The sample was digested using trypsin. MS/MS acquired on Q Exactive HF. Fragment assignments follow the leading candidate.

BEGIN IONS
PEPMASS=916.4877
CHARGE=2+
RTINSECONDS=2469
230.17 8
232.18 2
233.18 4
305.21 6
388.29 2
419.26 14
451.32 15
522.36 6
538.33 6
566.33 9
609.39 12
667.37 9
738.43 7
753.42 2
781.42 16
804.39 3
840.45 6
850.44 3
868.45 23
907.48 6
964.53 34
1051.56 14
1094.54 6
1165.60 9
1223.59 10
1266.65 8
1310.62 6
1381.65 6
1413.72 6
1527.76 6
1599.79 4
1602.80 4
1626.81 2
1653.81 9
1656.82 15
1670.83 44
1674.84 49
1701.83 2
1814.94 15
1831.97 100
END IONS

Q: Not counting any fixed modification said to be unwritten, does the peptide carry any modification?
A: Yep: a TMTpro tag on the N-terminus and a TMTpro tag on K11.

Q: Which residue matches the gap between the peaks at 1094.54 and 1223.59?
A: Gap of 129.05 observed, consistent with residue mass 129.04 for glutamate (E).

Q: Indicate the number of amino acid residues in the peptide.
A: The peptide is 11 residues long.

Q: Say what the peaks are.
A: y1 +K(tmtpro) at 451.32, y2 +A at 522.36, y3 +S at 609.39, y4 +E at 738.43, y6 +PE at 964.53, y7 +S at 1051.56, y8 +N at 1165.60, y9 +T at 1266.65, y10 +F at 1413.72, b1 +(tmtpro)-N at 419.26, b2 +F at 566.33, b3 +T at 667.37, b4 +N at 781.42, b5 +S at 868.45, b7 +PE at 1094.54, b8 +E at 1223.59, b9 +S at 1310.62, b10 +A at 1381.65, b5-H2O at 850.44, a2 at 538.33, a4 at 753.42, a5 at 840.45, p-H2O 2+ at 907.48, p at 1831.97, whole tag at 305.21

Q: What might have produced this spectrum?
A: (tmtpro)-NFTNSPEESAK(tmtpro) [99%]